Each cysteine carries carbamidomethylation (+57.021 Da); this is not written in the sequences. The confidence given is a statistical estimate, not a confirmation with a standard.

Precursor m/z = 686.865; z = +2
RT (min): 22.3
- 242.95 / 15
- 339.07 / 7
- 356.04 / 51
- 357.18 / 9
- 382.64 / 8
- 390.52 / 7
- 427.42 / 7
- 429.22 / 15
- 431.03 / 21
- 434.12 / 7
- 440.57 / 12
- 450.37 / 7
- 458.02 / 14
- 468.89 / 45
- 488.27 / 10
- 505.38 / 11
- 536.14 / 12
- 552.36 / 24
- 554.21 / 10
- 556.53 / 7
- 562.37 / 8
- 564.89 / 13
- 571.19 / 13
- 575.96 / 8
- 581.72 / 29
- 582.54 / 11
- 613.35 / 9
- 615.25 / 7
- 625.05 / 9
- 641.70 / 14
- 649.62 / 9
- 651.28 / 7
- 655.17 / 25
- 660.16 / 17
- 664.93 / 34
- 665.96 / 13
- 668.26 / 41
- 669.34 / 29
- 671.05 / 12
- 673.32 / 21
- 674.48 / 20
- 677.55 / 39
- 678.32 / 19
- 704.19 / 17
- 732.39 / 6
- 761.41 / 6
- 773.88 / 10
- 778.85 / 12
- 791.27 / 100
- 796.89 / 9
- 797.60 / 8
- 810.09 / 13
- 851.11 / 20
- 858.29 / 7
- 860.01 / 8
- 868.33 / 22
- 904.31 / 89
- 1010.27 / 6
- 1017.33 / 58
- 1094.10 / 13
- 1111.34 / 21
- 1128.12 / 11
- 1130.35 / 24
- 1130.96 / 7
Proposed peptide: NQLLITNADQSR (0.99)
Chemical formula: C56H97N19O21
Matched intensity: 42%
Bond coverage: 7 of 11
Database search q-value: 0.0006
Measured neutral mass: 1371.715 Da
Fragment assignments:
m/z 242.95: b2
m/z 339.07: b3-NH3
m/z 356.04: b3
m/z 357.18: b3 isotope
m/z 468.89: b4
m/z 554.21: a5
m/z 575.96: y5
m/z 677.55: prec-H2O^2
m/z 791.27: y7
m/z 868.33: b8
m/z 904.31: y8
m/z 1017.33: y9
m/z 1111.34: b10
m/z 1130.35: y10

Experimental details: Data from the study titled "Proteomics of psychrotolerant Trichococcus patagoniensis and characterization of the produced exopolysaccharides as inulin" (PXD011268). The analysed material came from Trichococcus patagoniensis. Digested with trypsin. Instrument used: LTQ Orbitrap. Fragmentation used: CID. Fragment tolerance: 0.5 m/z.